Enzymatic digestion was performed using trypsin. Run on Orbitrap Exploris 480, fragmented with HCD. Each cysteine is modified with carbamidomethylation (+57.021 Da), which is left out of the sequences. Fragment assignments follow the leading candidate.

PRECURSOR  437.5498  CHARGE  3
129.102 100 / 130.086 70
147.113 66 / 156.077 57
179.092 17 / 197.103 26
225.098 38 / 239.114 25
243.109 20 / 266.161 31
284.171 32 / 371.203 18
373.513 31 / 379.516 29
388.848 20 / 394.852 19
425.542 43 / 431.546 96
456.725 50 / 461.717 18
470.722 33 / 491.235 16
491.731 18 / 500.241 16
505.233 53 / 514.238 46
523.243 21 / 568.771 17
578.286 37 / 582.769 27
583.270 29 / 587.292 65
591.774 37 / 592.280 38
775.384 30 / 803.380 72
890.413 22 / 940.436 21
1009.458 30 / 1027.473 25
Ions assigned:
y1-18 129.102
y1-17 130.086
y1 147.113
int(HS-28) 197.103
int(HS) 225.098
b2 239.114
y2-18 266.161
y2 284.171
y3 371.203
prec-18^3 431.546
b8-18^2 461.717
b8^2 470.722
y4-17 491.235
b9-18^2 505.233
b9^2 514.238
y10-18^2 578.286
b10^2 582.769
b10^2 isotope 583.270
y10^2 587.292
a7 775.384
b7 803.380
b8 940.436
b9-18 1009.458
b9 1027.473
Possible identities:
#1 HTSRSAYHSHK [99%]
PTMs: none
Chemical formula: C55H83N21O17
Cleavages seen: 6 of 10
Observed mass: 1309.628 Da
Cleavage: one end was not made by the enzyme